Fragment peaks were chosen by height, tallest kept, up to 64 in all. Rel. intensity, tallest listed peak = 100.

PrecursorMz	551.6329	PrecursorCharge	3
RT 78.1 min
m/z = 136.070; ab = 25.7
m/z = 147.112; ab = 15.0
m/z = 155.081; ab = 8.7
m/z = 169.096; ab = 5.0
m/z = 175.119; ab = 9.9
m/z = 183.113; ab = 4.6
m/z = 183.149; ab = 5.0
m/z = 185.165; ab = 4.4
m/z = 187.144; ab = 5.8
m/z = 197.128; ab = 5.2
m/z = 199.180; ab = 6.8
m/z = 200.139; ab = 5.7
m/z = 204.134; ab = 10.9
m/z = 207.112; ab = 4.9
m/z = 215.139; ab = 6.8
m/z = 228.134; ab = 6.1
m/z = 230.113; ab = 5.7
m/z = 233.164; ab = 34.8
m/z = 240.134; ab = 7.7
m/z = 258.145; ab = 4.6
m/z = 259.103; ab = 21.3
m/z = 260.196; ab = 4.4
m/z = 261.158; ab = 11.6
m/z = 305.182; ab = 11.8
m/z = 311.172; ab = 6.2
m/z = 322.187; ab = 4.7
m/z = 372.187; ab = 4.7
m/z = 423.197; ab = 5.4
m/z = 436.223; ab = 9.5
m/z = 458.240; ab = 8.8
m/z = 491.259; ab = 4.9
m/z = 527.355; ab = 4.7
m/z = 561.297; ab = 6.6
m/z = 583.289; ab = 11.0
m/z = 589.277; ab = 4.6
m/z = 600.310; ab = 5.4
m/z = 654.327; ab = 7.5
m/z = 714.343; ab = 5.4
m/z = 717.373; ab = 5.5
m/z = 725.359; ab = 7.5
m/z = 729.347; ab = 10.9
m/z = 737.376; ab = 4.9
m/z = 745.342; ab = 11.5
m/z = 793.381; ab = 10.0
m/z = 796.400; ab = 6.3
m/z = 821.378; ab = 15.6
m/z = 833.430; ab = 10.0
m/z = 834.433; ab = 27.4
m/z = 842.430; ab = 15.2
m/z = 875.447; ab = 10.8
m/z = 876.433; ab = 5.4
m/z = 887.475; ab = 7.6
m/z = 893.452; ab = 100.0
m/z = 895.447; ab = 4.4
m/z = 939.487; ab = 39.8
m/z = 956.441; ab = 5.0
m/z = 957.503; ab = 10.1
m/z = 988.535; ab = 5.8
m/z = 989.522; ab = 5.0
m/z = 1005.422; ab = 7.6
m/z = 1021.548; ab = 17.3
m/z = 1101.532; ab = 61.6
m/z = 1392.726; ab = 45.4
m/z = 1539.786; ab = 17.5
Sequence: LFSGNLKPAAAFMTGK
Est. probability: 99%
Calculated monoisotopic mass: 1651.8756 Da
Matched peaks: {"y1": 147.112, "internal-PA": 169.096, "internal-NL-CO": 200.139, "y2": 204.134, "internal-NL": 228.134, "a2": 233.164, "internal-PAA": 240.134, "internal-SGN": 259.103, "b2": 261.158, "y3": 305.182, "internal-PAAA": 311.172, "internal-SGNL": 372.187, "y4": 436.223, "internal-PAAAF": 458.240, "y5": 583.289, "internal-PAAAFM": 589.277, "y6": 654.327, "y7": 725.359, "y8": 796.400, "y9-H2O": 875.447, "y9-NH3": 876.433, "y9": 893.452, "y10": 1021.548, "y14": 1392.726, "y15": 1539.786}

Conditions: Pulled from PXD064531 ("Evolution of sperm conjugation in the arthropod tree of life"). The protease used was trypsin. Run on Orbitrap Fusion Lumos.